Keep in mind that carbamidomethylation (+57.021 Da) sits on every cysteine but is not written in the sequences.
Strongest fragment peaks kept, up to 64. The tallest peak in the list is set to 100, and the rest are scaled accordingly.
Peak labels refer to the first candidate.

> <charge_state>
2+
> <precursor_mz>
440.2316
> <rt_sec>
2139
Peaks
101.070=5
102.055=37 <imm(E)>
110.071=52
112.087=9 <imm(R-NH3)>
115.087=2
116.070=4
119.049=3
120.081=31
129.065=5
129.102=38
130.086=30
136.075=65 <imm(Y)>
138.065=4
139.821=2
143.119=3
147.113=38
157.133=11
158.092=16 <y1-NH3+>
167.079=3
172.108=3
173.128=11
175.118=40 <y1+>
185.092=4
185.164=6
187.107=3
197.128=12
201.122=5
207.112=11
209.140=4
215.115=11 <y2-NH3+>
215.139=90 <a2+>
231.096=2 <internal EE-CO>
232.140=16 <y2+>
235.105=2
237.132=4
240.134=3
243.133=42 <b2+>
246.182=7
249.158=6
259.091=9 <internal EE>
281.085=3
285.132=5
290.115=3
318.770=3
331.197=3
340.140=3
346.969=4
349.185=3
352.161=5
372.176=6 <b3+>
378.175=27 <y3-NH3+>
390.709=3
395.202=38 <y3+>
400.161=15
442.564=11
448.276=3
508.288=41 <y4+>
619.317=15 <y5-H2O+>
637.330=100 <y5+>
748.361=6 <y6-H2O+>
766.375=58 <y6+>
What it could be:
1. LEEIYGR - secure, 99%
Modifications: none | Calculated monoisotopic mass: 878.4498 Da | Cleavages seen: 6 of 6 | Precursor neutral mass: 878.449 Da | Residues the ladder does not order: none

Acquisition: Sample conditions: material: cell pellet. The peptides come from proteins digested with trypsin. Spectra were acquired on Q Exactive.